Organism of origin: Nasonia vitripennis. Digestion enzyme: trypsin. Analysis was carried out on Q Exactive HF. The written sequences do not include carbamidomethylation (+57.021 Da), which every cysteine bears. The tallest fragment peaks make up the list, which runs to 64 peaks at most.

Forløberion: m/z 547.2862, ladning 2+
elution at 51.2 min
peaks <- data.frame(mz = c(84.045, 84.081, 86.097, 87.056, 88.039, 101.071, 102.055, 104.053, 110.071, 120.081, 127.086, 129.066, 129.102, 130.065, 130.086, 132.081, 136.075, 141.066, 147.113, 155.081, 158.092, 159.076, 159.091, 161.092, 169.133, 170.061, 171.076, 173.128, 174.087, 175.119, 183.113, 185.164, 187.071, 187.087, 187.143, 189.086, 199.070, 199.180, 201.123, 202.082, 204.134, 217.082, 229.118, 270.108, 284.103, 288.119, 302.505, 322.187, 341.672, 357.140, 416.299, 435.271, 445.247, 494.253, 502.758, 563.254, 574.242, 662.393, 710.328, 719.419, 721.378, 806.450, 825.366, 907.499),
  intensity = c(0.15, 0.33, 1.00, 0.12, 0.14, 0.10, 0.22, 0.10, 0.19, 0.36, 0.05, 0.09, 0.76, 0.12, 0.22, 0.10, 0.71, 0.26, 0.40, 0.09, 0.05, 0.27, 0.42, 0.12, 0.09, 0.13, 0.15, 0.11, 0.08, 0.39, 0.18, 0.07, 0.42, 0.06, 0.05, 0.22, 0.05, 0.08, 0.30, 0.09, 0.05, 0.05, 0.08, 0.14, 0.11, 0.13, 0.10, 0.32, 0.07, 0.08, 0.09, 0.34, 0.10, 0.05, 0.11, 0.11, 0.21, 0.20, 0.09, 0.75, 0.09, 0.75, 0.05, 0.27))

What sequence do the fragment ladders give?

Precursor: m/z 547.2862; charge: 2+; neutral mass: 1092.558 Da.

y series, C-terminal end first, starting from the mass of water plus a proton (19.018):
y1 175.119: +156.101 = R
y2 322.187: +147.068 = F
y3 435.271: +113.084 = L/I
y5 662.393: +227.122 = maybe A + R, or L/I + N, or Q + V; order not shown
y6 719.419: +57.026 = G
y7 806.450: +87.031 = S
y8 907.499: +101.049 = T
Last y -> MH+ (whole peptide): 186.07 = maybe W, or A + D, or E + G; order not shown

Beginning at a proton (1.007), read the b ions from the N-terminus:
b? 187.071: +186.064 = maybe W, or A + D, or E + G; order not shown
b? 288.119: +101.048 = T

From these steps alone: (186.064 Da)TSG(227.122 Da)LFR. I and L are not distinguished.

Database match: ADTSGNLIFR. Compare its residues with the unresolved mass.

AD weighs 186.064, for the gap of 186.064.
NL weighs 227.127, for the gap of 227.122.
Its calculated mass is 1092.556 Da, and the precursor gives 1092.558.

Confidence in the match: firm, 99%
Labelled peaks: 86.097: imm(L/I), 719.419: y6, 806.450: y7, 187.071: b2, 175.119: y1, 120.081: imm(F), 435.271: y3, 322.187: y2, 159.076: a2, 907.499: y8, 189.086: internal TS, 662.393: y5, 171.076: internal TS-H2O, 88.039: imm(D), 270.108: b3-H2O, 288.119: b3, 161.092: internal TS-CO, 87.056: imm(N), 502.758: y9-H2O(2+), 445.247: y8-H2O(2+), 357.140: b4-H2O, 217.082: internal DT, 158.092: y1-NH3, 199.070: internal DT-H2O